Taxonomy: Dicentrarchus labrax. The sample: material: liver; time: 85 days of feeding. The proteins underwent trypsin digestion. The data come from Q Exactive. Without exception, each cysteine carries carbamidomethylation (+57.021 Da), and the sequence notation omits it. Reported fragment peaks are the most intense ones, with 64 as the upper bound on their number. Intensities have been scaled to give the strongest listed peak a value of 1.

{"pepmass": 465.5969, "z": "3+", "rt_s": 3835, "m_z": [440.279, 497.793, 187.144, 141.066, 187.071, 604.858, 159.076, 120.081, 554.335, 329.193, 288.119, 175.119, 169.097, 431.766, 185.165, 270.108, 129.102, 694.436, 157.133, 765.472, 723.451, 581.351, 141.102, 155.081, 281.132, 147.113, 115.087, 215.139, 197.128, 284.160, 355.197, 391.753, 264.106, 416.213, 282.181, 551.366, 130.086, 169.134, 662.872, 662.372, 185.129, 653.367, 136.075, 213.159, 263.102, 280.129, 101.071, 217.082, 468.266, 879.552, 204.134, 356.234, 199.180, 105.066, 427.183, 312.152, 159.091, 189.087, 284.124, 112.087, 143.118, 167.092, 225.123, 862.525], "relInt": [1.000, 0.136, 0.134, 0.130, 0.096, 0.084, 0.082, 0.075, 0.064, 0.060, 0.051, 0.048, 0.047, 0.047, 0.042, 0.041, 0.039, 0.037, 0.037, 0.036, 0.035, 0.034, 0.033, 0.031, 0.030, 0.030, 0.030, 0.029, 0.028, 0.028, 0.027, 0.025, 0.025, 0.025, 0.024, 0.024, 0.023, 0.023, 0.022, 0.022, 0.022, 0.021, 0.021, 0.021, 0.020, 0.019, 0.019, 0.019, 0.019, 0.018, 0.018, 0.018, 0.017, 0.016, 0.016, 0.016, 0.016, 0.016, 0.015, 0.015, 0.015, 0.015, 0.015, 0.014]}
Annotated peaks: {"y8^2": 440.279, "y9^2": 497.793, "int(TL-CO)": 187.144, "b2": 187.071, "y11^2": 604.858, "a2": 159.076, "y10^2": 554.335, "y3": 329.193, "b3": 288.119, "y1": 175.119, "int(PA)": 169.097, "y8-NH3^2": 431.766, "b3-H2O": 270.108, "y6-NH3": 694.436, "int(AL-CO)": 157.133, "y7-NH3": 765.472, "y5-NH3": 581.351, "int(PA-CO)": 141.102, "int(PG)": 155.081, "int(TL)": 215.139, "int(TL-H2O)": 197.128, "y7^2": 391.753, "int(PAL)": 282.181, "int(PALLR)": 551.366, "y12^2+i": 662.872, "y12^2": 662.372, "int(AL)": 185.129, "y12-H2O^2": 653.367, "int(DT)": 217.082, "y4-NH3": 468.266, "y8": 879.552, "y6^2": 356.234, "int(DT-CO)": 189.087, "int(DPA)": 284.124, "immonium R-NH3": 112.087, "y8-NH3": 862.525}
Assignment: ADTLDPALLRPGR (prob. 99%)
Modifications: none
Elemental formula: C60H103N19O19
Monoisotopic mass: 1393.7678 Da
Precursor mass error: +0.8 ppm
Explained intensity: 75%
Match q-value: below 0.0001
Source protein: 26S proteasome regulatory subunit 6B (psmc4, A0A8C4DJ09)
Position in protein: 300-312
Order not shown by the fragments: L8-R10, P11-G12